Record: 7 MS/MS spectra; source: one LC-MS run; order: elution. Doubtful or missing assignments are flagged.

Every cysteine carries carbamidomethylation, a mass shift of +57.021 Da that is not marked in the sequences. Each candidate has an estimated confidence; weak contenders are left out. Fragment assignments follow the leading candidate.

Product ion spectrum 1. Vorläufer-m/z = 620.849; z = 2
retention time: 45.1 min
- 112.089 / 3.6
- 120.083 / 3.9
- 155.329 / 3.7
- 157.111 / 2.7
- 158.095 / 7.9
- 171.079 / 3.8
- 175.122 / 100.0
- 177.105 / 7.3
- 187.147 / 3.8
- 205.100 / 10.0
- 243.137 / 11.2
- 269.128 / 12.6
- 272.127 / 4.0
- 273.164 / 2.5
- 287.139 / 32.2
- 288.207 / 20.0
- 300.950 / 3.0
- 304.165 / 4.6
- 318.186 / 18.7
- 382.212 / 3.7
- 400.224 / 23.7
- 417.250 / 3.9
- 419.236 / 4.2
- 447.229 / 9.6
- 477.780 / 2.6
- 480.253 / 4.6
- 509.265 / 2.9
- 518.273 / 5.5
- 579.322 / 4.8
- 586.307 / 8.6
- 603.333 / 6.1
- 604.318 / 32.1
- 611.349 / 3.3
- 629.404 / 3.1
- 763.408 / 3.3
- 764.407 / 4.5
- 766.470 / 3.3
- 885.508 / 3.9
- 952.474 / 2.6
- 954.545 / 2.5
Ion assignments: 175.122 (y(1) +R), 288.207 (y(2) +L), 629.404 (y(5) +LLD), 766.470 (y(6) +H), 954.545 (y(8) +ST), 477.780 (y(8)++), 419.236 (b(8)++), 952.474 (b(9) +D), 157.111 (y(1)-H2O), 158.095 (y(1)-NH3), 611.349 (p-H2O++), 112.089 (imm R-NH3)
Candidate: EGVSTHLLDLR via the M+1 peak
Confidence: 99%
Bond coverage: 6 of 10
Measured neutral mass: 1239.683 Da (M+1 peak)

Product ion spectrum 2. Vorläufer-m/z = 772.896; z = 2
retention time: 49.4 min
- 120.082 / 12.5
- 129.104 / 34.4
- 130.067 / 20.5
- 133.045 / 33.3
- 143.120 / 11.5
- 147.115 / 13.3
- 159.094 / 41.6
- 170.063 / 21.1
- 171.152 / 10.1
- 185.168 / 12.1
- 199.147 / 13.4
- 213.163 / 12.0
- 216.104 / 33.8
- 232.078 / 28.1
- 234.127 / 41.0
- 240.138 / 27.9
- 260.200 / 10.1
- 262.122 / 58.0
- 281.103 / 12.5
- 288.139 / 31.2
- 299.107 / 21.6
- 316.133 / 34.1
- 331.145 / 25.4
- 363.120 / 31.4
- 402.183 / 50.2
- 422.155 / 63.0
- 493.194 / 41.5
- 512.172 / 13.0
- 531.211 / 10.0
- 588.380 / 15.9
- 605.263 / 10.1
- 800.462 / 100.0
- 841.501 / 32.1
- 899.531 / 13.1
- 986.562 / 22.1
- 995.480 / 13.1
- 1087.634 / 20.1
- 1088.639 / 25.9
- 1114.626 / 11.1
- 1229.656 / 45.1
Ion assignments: 147.115 (y(1) +K), 260.200 (y(2) +L), 588.380 (y(5) +INT), 800.462 (y(7) +PD), 899.531 (y(8) +V), 986.562 (y(9) +S), 1114.626 (y(11) +GA), 1229.656 (y(12) +N(deam)), 316.133 (b(2) +WE), 129.104 (y(1)-H2O), 288.139 (a(2)), 159.094 (imm W)
Candidate: WEN(deam)GASVPDINTLK
Confidence: 90%
Bond coverage: 8 of 13
Measured neutral mass: 1543.777 Da

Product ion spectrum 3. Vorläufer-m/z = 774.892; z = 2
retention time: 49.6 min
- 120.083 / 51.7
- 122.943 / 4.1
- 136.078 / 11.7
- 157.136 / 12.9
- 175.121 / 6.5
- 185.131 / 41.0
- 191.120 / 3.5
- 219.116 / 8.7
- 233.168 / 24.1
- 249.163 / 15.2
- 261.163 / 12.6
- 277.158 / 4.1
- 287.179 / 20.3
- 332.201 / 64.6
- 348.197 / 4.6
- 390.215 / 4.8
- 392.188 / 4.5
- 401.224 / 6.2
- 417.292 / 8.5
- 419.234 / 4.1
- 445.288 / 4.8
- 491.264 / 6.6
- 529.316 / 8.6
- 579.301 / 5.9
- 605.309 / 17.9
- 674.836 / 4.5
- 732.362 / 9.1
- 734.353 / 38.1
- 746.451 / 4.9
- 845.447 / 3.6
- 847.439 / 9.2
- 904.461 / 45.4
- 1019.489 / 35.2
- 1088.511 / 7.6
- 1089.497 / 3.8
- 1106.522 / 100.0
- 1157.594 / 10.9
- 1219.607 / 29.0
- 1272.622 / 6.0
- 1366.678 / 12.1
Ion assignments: 175.121 (y(1) +R), 732.362 (y(6)), 845.447 (y(7) +L), 1157.594 (y(10) +PNT), 579.301 (y(10)++), 1272.622 (y(11) +D), 277.158 (b(2) +YI), 392.188 (b(3) +D), 249.163 (a(2)), 136.078 (imm Y)
Candidate: YIDPNTLGELEER
Confidence: 80%
Measured neutral mass: 1547.769 Da

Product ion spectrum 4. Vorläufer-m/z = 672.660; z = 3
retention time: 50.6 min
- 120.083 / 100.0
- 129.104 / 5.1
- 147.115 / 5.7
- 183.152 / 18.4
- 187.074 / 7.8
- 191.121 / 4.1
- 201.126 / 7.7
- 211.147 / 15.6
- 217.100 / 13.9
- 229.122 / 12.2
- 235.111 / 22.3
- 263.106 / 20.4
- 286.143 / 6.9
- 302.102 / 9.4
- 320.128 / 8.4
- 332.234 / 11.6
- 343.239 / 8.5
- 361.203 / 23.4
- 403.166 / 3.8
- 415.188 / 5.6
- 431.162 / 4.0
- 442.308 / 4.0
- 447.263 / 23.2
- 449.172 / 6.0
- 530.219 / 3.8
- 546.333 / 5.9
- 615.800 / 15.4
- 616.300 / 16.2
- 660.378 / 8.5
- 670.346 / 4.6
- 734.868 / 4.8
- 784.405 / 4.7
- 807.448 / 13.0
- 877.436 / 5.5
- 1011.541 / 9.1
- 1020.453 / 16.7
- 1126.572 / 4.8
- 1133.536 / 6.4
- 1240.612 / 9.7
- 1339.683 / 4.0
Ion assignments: 147.115 (y(1) +K), 332.234 (y(3) +GK), 447.263 (y(4) +N(deam)), 546.333 (y(5) +V), 660.378 (y(6) +N), 807.448 (y(7) +F), 1011.541 (y(9) +GF), 1126.572 (y(10) +D), 1240.612 (y(11) +N), 1339.683 (y(12) +V), 670.346 (y(12)++), 734.868 (y(13)++ +E), 784.405 (y(14)++ +V), 877.436 (y(16)++ +GE), 263.106 (b(2) +FD), 320.128 (b(3) +G), 449.172 (b(4) +E), 129.104 (y(1)-H2O), 431.162 (b(4)-H2O), 235.111 (a(2)), 187.074 (int(GE)), 201.126 (int(EV-CO)), 229.122 (int(EV)), 286.143 (int(GEV)), 302.102 (int(DGE)), 415.188 (int(GEVE)), 120.083 (imm F)
Candidate: FDGEVEVNDGFFNVN(deam)GKK
Confidence: 99%
Bond coverage: 14 of 17
Measured neutral mass: 2014.958 Da

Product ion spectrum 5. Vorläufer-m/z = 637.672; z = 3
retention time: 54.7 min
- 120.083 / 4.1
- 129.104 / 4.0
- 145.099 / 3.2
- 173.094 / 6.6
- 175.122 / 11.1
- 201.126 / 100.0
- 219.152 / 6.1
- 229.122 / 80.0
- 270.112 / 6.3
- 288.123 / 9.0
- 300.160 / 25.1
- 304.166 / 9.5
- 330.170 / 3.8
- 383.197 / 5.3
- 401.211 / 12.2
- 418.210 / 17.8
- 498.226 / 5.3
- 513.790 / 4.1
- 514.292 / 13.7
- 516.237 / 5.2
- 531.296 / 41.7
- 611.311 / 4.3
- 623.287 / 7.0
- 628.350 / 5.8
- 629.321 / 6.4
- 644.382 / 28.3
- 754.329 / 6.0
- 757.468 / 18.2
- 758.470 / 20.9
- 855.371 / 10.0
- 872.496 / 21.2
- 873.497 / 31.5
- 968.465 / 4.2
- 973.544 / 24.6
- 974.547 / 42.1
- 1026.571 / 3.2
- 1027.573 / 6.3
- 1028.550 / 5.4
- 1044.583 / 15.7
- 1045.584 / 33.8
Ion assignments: 175.122 (y(1) +R), 623.287 (y(5)), 754.329 (y(6) +M), 855.371 (y(7) +T), 968.465 (y(8) +L), 120.083 (imm F)
Candidate: LKDGTLAGSVLTMDDAFR via the M+1 peak
Confidence: 90%
Bond coverage: 5 of 17
Measured neutral mass: 1909.994 Da (M+1 peak)

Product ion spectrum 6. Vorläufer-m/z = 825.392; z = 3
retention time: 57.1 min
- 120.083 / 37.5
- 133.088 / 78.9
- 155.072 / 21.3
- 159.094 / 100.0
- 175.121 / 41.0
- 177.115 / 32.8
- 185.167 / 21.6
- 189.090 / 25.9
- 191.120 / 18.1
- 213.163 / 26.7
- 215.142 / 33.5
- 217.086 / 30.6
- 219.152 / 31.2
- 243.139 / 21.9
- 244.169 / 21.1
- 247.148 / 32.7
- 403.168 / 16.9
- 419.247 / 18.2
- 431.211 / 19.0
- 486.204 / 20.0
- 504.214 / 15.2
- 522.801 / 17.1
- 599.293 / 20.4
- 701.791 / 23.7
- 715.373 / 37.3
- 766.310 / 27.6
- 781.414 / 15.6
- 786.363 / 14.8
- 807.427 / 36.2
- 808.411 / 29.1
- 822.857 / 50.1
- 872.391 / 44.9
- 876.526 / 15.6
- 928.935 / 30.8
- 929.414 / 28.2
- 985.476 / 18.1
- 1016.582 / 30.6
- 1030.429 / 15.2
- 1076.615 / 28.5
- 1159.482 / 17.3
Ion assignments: 175.121 (y(1) +R), 419.247 (y(3) +LM), 786.363 (y(6) +HDD), 1030.429 (y(8) +DE), 1159.482 (y(9) +E), 701.791 (y(11)++ +NE), 766.310 (y(12)++ +E), 822.857 (y(13)++ +I), 872.391 (y(14)++ +V), 928.935 (y(15)++ +L), 985.476 (y(16)++ +L), 217.086 (b(2) +SE), 403.168 (b(3) +W), 504.214 (b(4) +T), 486.204 (b(4)-H2O), 599.293 (b(5)-H2O), 189.090 (a(2)), 185.167 (int(LV-CO)), 213.163 (int(LV)), 215.142 (int(TL)), 243.139 (int(IE)), 159.094 (imm W)
Candidate: SEWTLLVIENEEDEHDDLMR via the M+1 peak
Confidence: 99%
Bond coverage: 13 of 19
Measured neutral mass: 2473.154 Da (M+1 peak)

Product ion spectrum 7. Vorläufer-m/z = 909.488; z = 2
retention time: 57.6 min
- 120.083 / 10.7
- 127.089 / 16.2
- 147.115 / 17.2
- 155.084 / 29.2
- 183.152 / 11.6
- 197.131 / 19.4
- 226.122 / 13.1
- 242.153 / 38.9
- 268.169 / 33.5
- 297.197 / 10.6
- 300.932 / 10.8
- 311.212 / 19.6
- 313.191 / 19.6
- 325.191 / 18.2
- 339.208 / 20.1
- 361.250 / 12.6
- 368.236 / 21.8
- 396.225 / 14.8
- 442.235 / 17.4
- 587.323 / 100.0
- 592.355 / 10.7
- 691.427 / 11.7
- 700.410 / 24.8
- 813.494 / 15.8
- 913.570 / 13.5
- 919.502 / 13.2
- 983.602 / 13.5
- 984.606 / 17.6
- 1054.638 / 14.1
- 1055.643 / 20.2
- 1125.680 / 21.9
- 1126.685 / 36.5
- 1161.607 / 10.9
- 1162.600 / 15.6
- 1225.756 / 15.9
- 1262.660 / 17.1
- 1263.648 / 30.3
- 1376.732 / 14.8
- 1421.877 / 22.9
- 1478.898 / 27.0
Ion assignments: 147.115 (y(1) +K), 361.250 (y(3) +TI), 1162.600 (y(10)), 1263.648 (y(11) +T), 1376.732 (y(12) +L), 242.153 (b(3) +GAL), 313.191 (b(4) +A), 442.235 (b(5) +E), 919.502 (y(8)-H2O), 120.083 (imm F)
Candidate: GALAELTN(-nh3)QFDSNLTIK
Confidence: 15%
Other possibilities: GALAELTNQFDSN(-nh3)LTIK (15%); GALAELTNQ(-nh3)FDSNLTIK (10%)
Measured neutral mass: 1816.961 Da

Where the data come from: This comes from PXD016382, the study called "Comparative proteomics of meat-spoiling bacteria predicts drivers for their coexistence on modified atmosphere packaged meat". Conditions of this sample: material: bacterial cells; medium: meat simulation medium; time: exponential growth phase. The protein sample was treated with trypsin for digestion. Note that the data were acquired on Q Exactive HF-X with HCD fragmentation.